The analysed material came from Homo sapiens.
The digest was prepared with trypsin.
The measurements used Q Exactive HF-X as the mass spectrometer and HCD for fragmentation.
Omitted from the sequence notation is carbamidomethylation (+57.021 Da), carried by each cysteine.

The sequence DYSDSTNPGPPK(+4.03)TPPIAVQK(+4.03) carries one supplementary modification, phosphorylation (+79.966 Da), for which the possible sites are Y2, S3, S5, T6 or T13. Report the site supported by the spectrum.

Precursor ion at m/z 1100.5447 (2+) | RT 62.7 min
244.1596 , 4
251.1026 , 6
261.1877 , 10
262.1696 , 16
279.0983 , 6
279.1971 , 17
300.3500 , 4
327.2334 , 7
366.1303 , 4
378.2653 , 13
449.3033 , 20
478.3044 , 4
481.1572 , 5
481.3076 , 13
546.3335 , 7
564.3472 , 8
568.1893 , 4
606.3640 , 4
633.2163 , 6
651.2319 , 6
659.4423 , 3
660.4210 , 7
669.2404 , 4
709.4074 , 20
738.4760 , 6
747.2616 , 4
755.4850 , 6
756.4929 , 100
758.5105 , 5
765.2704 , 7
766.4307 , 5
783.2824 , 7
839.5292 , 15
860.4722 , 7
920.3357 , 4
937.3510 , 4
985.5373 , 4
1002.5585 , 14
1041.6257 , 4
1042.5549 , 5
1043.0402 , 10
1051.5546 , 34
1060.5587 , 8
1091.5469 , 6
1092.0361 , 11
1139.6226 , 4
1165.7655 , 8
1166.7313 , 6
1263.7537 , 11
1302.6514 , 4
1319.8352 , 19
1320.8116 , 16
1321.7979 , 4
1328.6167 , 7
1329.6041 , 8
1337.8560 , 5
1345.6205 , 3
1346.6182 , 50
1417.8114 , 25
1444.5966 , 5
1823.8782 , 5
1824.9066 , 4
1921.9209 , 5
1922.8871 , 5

T13 fits y13++ at 709.4074, b7+ at 783.2824 and y13+ at 1417.8114; the alternative, T6, fails to. Placement on T13 fits y13++ at 709.4074, b7+ at 783.2824 and y13+ at 1417.8114; placement on S5 does not. Judged by y13++ at 709.4074, y16++ at 860.4722 and y13+ at 1417.8114, the fit is to T13 and not to S3. The modification lies on T13, hence DYSDSTNPGPPK(+4.03)T(+79.97)PPIAVQK(+4.03).

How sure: 0.99
Fragment annotation:
251.10  a2+
261.19  y2-H2O+
262.17  y2-NH3+
279.10  b2+
279.20  y2+
327.23  int(PPK(+4.03))
366.13  b3+
378.27  y3+
449.30  y4+
478.30  int(PPIAV)
481.16  b4+
481.31  int(PGPPK(+4.03))
568.19  b5+
606.36  int(PPIAVQ)
651.23  b6-H2O+
659.44  y6+
660.42  y13-H3PO4++
669.24  b6+
709.41  y13++
756.49  y7+
765.27  b7-H2O+
766.43  y14++
783.28  b7+
839.53  y8-H3PO4+
860.47  y16++
920.34  b9-NH3+
937.35  b9+
1043.04  y19++
1051.55  precursor-H3PO4++
1091.55  precursor-H2O++
1092.04  precursor-NH3++
1165.77  y11-H3PO4+
1319.84  y13-H3PO4+
1346.62  b13-H3PO4+
1417.81  y13+
1444.60  b13+